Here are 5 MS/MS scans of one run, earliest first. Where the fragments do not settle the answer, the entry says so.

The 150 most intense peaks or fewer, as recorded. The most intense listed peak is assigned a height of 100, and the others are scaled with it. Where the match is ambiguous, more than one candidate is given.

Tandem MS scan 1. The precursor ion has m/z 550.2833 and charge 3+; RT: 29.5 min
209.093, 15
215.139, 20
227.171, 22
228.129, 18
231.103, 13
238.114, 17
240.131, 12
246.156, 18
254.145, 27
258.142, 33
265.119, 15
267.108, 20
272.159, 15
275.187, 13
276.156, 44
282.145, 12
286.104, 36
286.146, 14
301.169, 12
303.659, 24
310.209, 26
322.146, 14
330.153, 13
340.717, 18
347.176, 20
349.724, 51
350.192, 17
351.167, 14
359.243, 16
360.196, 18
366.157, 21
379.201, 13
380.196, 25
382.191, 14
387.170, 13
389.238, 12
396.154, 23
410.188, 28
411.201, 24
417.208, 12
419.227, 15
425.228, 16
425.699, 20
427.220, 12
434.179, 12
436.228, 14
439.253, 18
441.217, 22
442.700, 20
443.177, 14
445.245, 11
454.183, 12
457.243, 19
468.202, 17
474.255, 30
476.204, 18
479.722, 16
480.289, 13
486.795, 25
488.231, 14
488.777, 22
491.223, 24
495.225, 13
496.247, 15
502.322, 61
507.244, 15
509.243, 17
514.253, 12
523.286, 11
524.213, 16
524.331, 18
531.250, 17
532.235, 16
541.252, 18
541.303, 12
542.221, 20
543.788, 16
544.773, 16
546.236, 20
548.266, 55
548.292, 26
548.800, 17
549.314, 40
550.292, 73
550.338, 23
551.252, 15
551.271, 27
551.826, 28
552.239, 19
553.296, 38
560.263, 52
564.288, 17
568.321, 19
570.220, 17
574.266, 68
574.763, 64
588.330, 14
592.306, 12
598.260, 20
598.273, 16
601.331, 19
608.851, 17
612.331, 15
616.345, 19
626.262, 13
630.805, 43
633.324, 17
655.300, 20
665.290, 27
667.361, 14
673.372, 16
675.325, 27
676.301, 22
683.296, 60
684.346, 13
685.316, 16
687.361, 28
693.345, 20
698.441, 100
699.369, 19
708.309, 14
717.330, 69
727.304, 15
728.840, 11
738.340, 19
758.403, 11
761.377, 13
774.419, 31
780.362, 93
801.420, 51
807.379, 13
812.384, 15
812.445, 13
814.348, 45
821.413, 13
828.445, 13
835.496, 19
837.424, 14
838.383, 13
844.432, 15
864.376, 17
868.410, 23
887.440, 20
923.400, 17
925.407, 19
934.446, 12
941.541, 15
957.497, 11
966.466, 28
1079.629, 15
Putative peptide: SSEEHLMHPVLIEK 99%
Peak identities:
698.44 y6
574.27 b10(2+)
574.76 b10(2+) M+1
502.32 y4
683.30 b6
349.72 y6(2+)
814.35 b7
276.16 y2
630.81 b11(2+)
286.10 b3-18
258.14 y2-18
687.36 b12(2+)
665.29 b6-18
380.20 EHL internal
396.15 EEH internal
366.16 MHP internal
542.22 a5
655.30 a6
835.50 y7
340.72 y6-18(2+)
476.20 b8(2+)
570.22 b5
608.85 y10(2+)
673.37 y11(2+)
1079.63 y9
382.19 HLM internal
389.24 y3

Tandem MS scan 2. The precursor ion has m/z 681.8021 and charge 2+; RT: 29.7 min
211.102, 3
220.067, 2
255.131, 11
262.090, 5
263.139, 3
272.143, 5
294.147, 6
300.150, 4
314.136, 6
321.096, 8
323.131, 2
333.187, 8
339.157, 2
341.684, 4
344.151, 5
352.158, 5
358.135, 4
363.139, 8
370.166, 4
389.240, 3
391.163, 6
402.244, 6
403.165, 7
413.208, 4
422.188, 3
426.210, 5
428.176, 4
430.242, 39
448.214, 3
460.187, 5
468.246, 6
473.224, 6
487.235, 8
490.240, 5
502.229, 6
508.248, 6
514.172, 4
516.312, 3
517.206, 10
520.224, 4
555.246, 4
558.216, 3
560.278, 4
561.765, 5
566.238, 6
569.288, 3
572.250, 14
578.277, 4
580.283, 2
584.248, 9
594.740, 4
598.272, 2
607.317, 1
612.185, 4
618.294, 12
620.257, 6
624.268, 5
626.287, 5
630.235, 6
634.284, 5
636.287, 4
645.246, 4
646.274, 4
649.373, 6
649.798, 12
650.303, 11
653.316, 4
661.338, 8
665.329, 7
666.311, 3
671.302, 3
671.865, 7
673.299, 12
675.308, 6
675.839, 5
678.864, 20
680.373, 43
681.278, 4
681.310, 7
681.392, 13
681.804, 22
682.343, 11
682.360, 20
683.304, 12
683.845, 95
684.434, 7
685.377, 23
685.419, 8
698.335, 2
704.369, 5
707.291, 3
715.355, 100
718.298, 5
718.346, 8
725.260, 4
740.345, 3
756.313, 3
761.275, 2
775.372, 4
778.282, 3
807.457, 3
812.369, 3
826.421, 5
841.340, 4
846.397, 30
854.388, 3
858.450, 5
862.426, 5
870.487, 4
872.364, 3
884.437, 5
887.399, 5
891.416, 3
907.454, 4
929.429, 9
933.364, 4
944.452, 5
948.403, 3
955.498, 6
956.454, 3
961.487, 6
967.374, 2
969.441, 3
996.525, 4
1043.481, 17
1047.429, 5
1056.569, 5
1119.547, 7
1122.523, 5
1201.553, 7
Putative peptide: PGTGGM[Oxidation]MPGMPGTR 80% / other 20%
Peak identities:
715.36 y7
430.24 y4
846.40 y8
681.80 p(2+)
1043.48 y11-64
649.80 p-64(2+)
673.30 p-17(2+)
618.29 y6
650.30 p-64(2+) M+1
517.21 b6
584.25 b7-64
929.43 y9-64
333.19 y3
630.24 b7-18
352.16 b5-18
624.27 y13-18(2+)
413.21 y4-17
933.36 b10
370.17 b5
698.34 y7-17

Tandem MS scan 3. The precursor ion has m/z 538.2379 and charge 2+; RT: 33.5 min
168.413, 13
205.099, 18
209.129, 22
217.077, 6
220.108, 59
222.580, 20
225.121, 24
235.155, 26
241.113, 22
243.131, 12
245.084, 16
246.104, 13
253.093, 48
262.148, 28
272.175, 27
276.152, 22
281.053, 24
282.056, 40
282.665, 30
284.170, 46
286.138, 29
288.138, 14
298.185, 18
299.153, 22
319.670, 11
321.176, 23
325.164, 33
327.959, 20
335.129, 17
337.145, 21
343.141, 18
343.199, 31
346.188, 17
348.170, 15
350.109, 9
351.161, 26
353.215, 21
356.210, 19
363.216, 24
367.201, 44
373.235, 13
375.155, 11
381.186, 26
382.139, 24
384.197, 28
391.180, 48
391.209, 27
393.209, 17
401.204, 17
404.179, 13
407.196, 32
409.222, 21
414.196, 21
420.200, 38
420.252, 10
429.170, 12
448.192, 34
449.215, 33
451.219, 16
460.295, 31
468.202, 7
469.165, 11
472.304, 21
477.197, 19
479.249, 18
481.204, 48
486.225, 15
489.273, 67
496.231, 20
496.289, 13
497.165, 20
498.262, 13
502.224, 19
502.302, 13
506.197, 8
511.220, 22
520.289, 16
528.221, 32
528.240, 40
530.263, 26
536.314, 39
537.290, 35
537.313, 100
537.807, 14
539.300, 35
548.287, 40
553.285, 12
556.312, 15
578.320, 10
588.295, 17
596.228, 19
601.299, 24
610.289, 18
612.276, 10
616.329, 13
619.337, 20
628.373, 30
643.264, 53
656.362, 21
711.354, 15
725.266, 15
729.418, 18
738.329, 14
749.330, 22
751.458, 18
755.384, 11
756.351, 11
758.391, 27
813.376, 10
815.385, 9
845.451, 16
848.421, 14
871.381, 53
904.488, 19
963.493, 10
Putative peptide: GFDLDHDEK 80% / other 20%
Peak identities:
643.26 y5
871.38 y7
391.18 y3
528.24 y4
511.22 y4-17
276.15 y2
205.10 b2
738.33 y6-18
756.35 y6

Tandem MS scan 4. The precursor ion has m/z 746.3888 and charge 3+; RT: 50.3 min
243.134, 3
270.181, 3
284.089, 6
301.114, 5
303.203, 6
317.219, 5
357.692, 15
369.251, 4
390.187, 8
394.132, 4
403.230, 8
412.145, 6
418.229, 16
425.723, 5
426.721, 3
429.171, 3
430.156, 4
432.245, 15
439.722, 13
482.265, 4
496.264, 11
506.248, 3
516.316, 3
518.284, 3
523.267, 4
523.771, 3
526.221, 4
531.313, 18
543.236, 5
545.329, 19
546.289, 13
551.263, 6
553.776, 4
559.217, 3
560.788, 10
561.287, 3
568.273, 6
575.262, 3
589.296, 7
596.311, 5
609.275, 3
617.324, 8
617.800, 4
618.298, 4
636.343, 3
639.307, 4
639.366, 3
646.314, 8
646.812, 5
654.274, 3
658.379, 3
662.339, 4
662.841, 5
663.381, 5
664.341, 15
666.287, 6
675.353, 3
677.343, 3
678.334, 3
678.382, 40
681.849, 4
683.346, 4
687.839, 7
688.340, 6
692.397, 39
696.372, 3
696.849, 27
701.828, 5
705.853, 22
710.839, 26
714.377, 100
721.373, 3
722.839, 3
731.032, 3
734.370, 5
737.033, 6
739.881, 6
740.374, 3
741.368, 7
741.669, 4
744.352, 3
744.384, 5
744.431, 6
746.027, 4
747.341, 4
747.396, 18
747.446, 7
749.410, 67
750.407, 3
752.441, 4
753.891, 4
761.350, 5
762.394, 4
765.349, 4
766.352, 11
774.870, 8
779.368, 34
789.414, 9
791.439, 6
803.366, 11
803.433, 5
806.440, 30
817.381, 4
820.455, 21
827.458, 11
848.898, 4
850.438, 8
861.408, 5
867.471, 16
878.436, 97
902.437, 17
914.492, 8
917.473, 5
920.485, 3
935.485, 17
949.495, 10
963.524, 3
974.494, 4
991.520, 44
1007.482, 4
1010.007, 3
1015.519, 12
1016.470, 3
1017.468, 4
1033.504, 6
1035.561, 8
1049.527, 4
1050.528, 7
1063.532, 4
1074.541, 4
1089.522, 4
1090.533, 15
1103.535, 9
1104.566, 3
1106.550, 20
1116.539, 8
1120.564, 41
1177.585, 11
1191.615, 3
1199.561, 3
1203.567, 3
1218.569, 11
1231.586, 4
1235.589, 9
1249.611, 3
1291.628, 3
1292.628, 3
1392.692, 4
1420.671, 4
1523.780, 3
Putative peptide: FLQLHLDPASSNSLPANGN[Deamidated]IK 35% / FLQLHLDPASSNSLPAN[Deamidated]GNIK 5% / other 60%
Too few site-determining ions to place the modification firmly.
Peak identities (best match):
714.38 y7
696.85 b13-18(2+)
705.85 b13(2+)
867.47 b7
357.69 y7(2+)
432.25 y4
546.29 y5
827.46 y8
914.49 y9
850.44 b7-17
617.32 y6
1035.56 b9
568.27 PANGN[Deamidated]I internal
662.84 b12(2+) M+1
596.31 b11-18(2+)
425.72 b7-17(2+)
1392.69 b13-18
762.39 b14(2+)
752.44 b6
662.34 b12(2+)
518.28 b9(2+)
1191.62 b11-18
639.37 b5
1523.78 b14

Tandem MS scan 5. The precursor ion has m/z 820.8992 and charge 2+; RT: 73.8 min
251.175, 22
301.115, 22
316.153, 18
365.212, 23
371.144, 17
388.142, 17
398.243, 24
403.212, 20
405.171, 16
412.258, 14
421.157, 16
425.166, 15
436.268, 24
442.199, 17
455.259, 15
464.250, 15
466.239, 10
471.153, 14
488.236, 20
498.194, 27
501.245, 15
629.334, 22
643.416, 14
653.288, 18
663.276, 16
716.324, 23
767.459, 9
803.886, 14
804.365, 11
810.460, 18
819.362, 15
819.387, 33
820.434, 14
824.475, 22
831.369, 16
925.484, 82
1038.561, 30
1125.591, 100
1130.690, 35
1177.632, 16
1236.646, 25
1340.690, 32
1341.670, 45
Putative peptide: N[Deamidated]GQSQSLDDFLFLR 90%
Peak identities:
1125.59 y9
925.48 y7
1340.69 y11
1038.56 y8
498.19 b5-18
1236.65 y10-17
716.32 b7
301.12 b3
810.46 y6
316.15 SLD internal
388.14 b4

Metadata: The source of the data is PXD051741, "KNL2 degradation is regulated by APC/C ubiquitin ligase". Sampled organism(s): Arabidopsis thaliana. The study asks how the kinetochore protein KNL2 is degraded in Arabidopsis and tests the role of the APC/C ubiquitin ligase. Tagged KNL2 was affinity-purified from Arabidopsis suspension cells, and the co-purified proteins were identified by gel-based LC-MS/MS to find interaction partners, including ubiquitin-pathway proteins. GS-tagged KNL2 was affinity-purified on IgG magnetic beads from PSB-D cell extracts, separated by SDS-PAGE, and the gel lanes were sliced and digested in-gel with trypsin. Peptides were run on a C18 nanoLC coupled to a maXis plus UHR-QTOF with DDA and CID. Sample details: extract: IgG bead affinity purification, in-gel tryptic digest. Digestion was done with trypsin. Run on maXis.